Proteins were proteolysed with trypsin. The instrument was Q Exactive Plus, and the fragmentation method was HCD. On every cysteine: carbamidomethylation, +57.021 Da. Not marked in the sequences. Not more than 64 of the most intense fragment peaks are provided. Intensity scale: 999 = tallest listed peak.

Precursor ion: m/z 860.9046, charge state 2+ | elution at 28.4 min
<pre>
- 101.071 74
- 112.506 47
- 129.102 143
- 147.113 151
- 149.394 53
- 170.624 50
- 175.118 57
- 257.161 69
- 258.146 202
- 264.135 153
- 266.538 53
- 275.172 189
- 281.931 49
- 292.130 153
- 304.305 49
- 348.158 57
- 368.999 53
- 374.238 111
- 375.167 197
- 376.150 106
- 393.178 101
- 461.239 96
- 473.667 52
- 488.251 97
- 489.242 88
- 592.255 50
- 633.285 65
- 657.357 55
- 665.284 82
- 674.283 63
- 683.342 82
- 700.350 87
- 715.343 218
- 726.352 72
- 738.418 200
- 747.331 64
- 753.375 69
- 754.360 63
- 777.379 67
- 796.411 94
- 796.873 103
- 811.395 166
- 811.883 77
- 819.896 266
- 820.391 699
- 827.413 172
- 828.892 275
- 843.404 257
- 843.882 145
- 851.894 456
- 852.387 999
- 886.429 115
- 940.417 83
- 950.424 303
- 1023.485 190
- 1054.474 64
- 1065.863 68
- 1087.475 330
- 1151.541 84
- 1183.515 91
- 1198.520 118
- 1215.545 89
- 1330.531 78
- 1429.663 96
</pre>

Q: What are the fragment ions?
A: 147.113 -> y1; 275.172 -> y2; 374.238 -> y3; 950.424 -> y8; 1087.475 -> y9; 1215.545 -> y10; 1429.663 -> y12; 715.343 -> y12 2+; 796.873 -> y13 2+; 292.130 -> b2; 393.178 -> b3; 674.283 -> b11 2+; 129.102 -> y1-H2O; 257.161 -> y2-H2O; 258.146 -> y2-NH3; 633.285 -> y5-NH3; 747.331 -> y6-NH3; 886.429 -> y8-CH4SO; 1023.485 -> y9-CH4SO; 1151.541 -> y10-CH4SO; 1198.520 -> y10-NH3; 683.342 -> y12-CH4SO 2+; 375.167 -> b3-H2O; 376.150 -> b3-NH3; 488.251 -> b4-H2O; 489.242 -> b4-NH3; 753.375 -> b6-H2O; 754.360 -> b6-NH3; 940.417 -> b8-NH3; 1054.474 -> b9-NH3; 1183.515 -> b10-NH3; 592.255 -> b10-NH3 2+; 1330.531 -> b11-NH3; 665.284 -> b11-H2O 2+; 101.071 -> a1; 264.135 -> a2; 851.894 -> p-H2O 2+; 852.387 -> p-NH3 2+

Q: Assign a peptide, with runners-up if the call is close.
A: QYTIQHGENEM(ox)VQK (almost certain)

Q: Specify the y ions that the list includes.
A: y1, y2, y3, y8, y9, y10, y12 and y13.

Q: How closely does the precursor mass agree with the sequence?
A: The computed m/z is 860.9016; the error is therefore +3.5 ppm.